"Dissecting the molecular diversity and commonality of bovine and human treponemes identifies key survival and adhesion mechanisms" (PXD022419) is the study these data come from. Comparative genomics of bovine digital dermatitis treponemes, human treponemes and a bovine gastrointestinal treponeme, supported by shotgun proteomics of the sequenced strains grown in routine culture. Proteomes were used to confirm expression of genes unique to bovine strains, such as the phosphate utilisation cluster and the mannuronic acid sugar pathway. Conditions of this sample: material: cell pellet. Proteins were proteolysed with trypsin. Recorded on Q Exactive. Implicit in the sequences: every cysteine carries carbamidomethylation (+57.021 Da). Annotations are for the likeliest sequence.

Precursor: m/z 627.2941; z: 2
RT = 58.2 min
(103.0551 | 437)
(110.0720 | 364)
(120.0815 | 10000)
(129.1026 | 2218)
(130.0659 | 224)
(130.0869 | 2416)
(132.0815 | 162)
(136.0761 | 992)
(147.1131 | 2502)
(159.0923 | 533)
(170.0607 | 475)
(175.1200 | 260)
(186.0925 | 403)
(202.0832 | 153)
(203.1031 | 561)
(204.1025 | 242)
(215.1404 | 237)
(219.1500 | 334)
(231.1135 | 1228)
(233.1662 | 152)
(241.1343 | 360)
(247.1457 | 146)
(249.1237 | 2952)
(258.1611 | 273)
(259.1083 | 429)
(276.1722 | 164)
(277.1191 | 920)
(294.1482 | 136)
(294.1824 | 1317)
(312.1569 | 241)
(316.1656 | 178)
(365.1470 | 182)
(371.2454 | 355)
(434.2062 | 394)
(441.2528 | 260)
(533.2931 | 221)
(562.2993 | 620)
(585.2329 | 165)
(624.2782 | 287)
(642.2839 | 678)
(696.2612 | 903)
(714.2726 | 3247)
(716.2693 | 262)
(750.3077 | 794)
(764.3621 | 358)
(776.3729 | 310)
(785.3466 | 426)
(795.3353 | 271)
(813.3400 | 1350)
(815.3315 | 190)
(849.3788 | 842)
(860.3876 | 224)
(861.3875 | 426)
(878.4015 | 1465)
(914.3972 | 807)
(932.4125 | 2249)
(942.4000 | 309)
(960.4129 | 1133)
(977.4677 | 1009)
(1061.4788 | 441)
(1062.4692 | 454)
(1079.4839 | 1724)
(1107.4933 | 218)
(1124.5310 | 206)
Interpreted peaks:
120.0815: F immonium
714.2726: b6
249.1237: a2
147.1131: y1
130.0869: y1-17
932.4125: a8
129.1026: y1-18
1079.4839: a9
878.4015: y7
813.3400: b7
294.1824: y2
960.4129: b8
977.4677: y8
277.1191: b2
696.2612: b6-18
259.1083: b2-18
785.3466: a7
861.3875: y7-17
764.3621: y6
219.1500: int(FV-28)
942.4000: b8-18
795.3353: b7-18
441.2528: y3
860.3876: y7-18
1107.4933: b9
1124.5310: y9
276.1722: y2-18
202.0832: int(NS)
247.1457: int(FV)
Sequence: EFVNSDVFFK with a sodium ion in place of a proton (+21.982 Da) (unlocalised)
Conf.: good
Observed mass: 1252.574 Da